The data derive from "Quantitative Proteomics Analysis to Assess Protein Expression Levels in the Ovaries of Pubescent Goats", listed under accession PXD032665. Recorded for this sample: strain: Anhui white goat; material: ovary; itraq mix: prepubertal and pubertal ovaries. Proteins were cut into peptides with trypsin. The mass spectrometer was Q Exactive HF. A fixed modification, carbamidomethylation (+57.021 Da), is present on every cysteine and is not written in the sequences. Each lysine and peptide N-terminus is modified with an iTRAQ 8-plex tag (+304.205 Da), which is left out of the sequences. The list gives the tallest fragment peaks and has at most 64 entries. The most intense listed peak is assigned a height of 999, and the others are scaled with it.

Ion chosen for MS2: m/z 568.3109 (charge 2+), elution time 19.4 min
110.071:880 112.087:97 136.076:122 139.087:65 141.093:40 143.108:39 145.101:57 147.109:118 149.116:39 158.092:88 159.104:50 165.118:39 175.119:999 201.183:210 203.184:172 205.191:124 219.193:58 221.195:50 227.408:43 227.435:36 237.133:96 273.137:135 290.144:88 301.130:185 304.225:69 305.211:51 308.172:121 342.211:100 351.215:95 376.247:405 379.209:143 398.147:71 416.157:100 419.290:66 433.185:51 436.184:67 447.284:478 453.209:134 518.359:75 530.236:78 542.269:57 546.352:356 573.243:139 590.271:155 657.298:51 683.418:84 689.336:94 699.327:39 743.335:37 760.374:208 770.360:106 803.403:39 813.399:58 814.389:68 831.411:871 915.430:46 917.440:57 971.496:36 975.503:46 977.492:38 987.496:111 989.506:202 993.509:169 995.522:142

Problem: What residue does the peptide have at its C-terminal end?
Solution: Arginine, i.e. R.

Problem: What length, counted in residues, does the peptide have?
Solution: The peptide has 7 residues.

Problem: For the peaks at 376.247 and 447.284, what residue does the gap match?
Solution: The interval measures 71.037 and matches alanine (A), residue mass 71.037.

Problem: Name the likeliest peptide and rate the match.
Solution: AAVHYDR, probability 99%

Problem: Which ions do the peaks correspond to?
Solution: y1 +R 175.119; y2 +D 290.144; y3 +Y 453.209; y4 +H 590.271; y5 +V 689.336; y6 +A 760.374; b1 +A 376.247; b2 +A 447.284; b3 +V 546.352; b4 +H 683.418; b4^2+ 342.211; y1-NH3 158.092; y3-NH3 436.184; y4-NH3 573.243; y6-NH3 743.335; a2 419.290; a3 518.359; int VH 237.133; int HY 301.130; int AVH 308.172; int HYD 416.157; H immonium 110.071; R-NH3 immonium 112.087; Y immonium 136.076; tag ion 305.211